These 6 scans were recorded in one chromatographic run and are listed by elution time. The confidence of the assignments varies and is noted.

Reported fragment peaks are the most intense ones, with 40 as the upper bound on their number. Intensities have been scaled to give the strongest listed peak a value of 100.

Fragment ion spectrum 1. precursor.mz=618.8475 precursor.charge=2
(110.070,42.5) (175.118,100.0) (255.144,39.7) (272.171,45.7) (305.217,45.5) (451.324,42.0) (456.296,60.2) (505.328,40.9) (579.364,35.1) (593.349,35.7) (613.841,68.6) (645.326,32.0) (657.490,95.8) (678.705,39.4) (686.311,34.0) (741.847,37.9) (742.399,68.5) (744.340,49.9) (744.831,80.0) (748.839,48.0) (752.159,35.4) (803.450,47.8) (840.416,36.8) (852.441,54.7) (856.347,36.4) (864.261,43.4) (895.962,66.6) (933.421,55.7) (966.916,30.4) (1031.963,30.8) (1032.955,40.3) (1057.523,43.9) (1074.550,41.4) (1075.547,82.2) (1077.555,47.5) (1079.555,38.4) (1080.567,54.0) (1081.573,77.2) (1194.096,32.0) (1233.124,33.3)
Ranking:
* [TMTpro]-EAFEAIPR: near certain
Modified residues: a TMTpro tag on the N-terminus | Molecular formula: C50[13C]7H90N12[15N]2O16 | Taxon: Homo sapiens | Measured neutral mass: 1235.680 Da
Marked peaks:
175.12: y1
272.17: y2
456.30: y4
803.45: y7
852.44: b5
255.14: y2-NH3

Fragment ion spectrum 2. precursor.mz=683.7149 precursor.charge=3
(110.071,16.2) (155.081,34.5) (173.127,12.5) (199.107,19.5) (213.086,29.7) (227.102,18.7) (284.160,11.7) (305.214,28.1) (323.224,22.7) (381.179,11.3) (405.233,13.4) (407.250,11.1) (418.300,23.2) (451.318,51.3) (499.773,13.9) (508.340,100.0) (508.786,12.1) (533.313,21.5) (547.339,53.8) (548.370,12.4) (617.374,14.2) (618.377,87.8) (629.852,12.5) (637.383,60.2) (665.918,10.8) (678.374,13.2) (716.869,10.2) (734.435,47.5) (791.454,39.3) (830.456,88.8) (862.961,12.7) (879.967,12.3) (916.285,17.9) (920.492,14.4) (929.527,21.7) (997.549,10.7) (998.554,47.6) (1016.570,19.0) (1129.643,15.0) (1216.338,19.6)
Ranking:
* [TMTpro]-IEAPDVSLEGPEGK[TMTpro]: near certain
Modified residues: a TMTpro tag on the N-terminus and a TMTpro tag on K14 | Molecular formula: C78[13C]14H151N17[15N]4O30 | Taxon: Homo sapiens | Measured neutral mass: 2048.123 Da
Marked peaks:
451.32: y1
508.34: y2
637.38: y3
734.44: y4
791.45: y5
920.49: y6
418.30: b1
547.34: b2
618.38: b3
830.46: b5
929.53: b6
1016.57: b7
1129.64: b8
508.79: y7-NH3++
998.55: b7-H2O
155.08: int(GP)
199.11: int(PE-CO)
213.09: int(PD)
227.10: int(PE)
305.21: cleaved tag

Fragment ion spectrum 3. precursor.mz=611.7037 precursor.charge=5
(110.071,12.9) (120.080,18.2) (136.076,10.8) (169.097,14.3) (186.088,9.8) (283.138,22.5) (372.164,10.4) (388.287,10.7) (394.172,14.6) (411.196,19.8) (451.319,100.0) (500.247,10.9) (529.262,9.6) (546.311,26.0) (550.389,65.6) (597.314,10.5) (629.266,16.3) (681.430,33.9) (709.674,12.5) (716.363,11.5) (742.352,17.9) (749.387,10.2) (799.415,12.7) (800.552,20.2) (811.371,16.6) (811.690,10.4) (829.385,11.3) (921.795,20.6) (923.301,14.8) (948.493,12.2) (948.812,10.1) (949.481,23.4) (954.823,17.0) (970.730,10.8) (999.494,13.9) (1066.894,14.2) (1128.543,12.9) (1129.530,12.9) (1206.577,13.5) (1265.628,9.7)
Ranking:
* AYHEQLSVAEITNAC[Carbamidomethyl]FEPANQMVK[TMTpro]: very likely
Modified residues: carbamidomethylation on C15 and a TMTpro tag on K24 | Molecular formula: C127[13C]7H209N33[15N]2O42S2 | Measured neutral mass: 3053.482 Da
Marked peaks:
451.32: y1
550.39: y2
681.43: y3
546.31: y7++
372.16: b3
629.27: b5
742.35: b6
829.39: b7
999.49: b9
500.25: b9++
1128.54: b10
811.37: b7-H2O
169.10: int(PA)
186.09: int(NA)
283.14: int(PAN)
411.20: int(PANQ)
110.07: imm(H)
120.08: imm(F)
136.08: imm(Y)

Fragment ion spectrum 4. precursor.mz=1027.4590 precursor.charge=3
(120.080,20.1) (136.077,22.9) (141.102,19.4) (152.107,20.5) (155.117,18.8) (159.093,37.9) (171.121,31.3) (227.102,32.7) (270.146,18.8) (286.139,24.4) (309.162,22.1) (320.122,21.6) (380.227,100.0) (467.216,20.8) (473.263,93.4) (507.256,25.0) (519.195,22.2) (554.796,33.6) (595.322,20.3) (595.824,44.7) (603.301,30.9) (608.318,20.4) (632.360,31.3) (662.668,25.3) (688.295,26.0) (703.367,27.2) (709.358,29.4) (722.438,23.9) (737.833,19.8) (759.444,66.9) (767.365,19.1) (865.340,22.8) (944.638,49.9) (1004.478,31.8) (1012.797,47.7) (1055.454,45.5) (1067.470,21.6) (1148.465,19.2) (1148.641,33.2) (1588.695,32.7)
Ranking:
* [TMTpro]-AFVHWYVGEGMEEGEFSEAREDMA: toss-up
Measured neutral mass: 3079.355 Da
Marked peaks:
1055.45: y9
759.44: b4
380.23: b4++
473.26: b5++
554.80: b6++
595.32: b7-H2O++
1004.48: b15-H2O++
286.14: int(VGE)
120.08: imm(F)
136.08: imm(Y)
159.09: imm(W)

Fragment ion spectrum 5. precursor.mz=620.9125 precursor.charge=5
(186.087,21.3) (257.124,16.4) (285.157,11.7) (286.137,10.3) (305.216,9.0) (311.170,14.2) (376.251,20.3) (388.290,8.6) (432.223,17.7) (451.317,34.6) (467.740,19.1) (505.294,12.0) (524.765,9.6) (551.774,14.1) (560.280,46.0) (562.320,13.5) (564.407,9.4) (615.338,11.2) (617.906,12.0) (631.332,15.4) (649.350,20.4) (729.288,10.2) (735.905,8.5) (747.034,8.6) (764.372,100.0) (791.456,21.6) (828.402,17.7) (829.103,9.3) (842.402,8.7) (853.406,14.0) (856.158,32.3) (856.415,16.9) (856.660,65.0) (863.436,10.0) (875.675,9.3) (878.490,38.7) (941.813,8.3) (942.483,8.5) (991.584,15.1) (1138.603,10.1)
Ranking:
* [TMTpro]-AEGSDVANAVLDGADC[Carbamidomethyl]IM[Oxidation]LSGET[Dehydrated]AK[TMTpro]: long shot
* [TMTpro]-AEGSDVANAVLDGADC[Carbamidomethyl]IM[Oxidation]LSGE[Dehydrated]TAK[TMTpro]: long shot
These differ only in where the modification sits.
Measured neutral mass: 3099.526 Da
Marked peaks (best match):
451.32: y1
791.46: y5
878.49: y6
991.58: y7
1138.60: y8
376.25: b1
505.29: b2
562.32: b3
649.35: b4
764.37: b5
863.44: b6
631.33: b4-H2O
186.09: int(AN)
257.12: int(ANA)
285.16: int(VAN)
286.14: int(DVA)
305.22: cleaved tag

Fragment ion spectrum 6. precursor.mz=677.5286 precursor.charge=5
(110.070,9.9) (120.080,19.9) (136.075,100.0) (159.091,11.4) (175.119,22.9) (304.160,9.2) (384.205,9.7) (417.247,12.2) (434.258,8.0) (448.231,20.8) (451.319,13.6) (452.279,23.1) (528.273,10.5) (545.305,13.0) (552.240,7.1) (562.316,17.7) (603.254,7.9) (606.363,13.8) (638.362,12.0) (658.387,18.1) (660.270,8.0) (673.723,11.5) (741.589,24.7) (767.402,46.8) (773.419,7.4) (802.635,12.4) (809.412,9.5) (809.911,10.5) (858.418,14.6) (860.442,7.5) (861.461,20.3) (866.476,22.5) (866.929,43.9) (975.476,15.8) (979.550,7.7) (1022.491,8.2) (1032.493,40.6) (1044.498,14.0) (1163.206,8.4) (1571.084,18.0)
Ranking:
* [TMTpro]-FWEVISDEHGIDPSGNYVGDSDLQLER as its M+2 isotope: near certain
Modified residues: a TMTpro tag on the N-terminus | Molecular formula: C143[13C]7H222N36[15N]2O51 | Taxon: Homo sapiens | Measured neutral mass: 3382.607 Da (M+2 peak)
Marked peaks:
175.12: y1
304.16: y2
417.25: y3
545.31: y4
658.39: y5
773.42: y6
860.44: y7
975.48: y8
1032.49: y9
452.28: b1
638.36: b2
767.40: b3
866.48: b4
979.55: b5
809.41: b11++
866.93: b12++
1044.50: b16++
528.27: y4-NH3
673.72: precursor-NH3^5
110.07: imm(H)
120.08: imm(F)
136.08: imm(Y)
159.09: imm(W)
809.91: b11++ isotope

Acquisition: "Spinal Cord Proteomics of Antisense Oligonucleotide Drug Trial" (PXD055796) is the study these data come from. The sample under study is from Homo sapiens. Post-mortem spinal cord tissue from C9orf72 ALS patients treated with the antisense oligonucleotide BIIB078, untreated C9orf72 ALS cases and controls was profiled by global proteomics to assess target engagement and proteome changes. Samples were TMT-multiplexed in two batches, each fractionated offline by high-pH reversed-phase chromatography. Conditions of this sample: run type: fraction series; material: spinal cord tissue; extract: high-pH reversed-phase peptide fraction; fraction: 62. Proteins were proteolysed with trypsin. These are HCD spectra acquired on Orbitrap Astral.